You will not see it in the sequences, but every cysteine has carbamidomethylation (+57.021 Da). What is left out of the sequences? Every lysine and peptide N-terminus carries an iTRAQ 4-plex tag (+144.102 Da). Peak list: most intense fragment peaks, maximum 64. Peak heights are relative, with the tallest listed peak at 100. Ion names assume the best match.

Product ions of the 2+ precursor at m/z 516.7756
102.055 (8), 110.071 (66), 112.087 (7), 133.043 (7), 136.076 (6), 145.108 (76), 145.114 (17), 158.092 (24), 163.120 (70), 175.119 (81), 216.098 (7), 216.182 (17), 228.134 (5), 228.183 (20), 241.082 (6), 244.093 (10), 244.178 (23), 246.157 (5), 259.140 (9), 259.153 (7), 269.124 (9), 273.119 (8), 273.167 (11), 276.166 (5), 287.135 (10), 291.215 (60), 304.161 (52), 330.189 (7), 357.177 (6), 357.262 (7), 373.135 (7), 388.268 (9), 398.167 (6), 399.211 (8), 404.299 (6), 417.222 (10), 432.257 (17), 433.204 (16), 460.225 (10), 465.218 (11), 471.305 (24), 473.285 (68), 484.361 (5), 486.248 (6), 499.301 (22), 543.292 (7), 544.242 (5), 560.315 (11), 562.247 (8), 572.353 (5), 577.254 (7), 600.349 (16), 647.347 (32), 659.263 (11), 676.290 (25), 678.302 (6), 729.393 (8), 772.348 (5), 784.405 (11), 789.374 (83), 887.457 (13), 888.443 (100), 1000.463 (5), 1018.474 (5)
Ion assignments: imm E = 102.055 | imm R-NH3 = 112.087 | tag ion = 145.108 | y1-NH3 = 158.092 | y1 = 175.119 | a1 = 216.182 | b1 = 244.178 | y2-NH3 = 287.135 | y2 = 304.161 | internal-LNE = 357.177 | b2 = 357.262 | internal-NEE = 373.135 | y3 = 433.204 | b3 = 471.305 | y4-H2O = 544.242 | y4 = 562.247 | a4 = 572.353 | b4 = 600.349 | y5-NH3 = 659.263 | y5 = 676.290 | b5 = 729.393 | y6-NH3 = 772.348 | y6 = 789.374
Candidates, best first:
1. VLNEEER: very high, 99%
Explained intensity: 42%; Bonds covered: 6 of 6; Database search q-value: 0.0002; Organism: Mus musculus; Precursor neutral mass: 1031.537 Da; Stretches of unproven order: none

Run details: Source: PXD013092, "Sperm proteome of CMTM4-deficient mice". Sample source (organism): Mus musculus. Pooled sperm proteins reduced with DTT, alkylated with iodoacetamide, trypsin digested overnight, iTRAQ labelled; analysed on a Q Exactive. The sample: material: sperm; itraq mix: Cmtm4 knockout and wild type. The peptides come from proteins digested with trypsin. The experiment used Q Exactive as its mass spectrometer.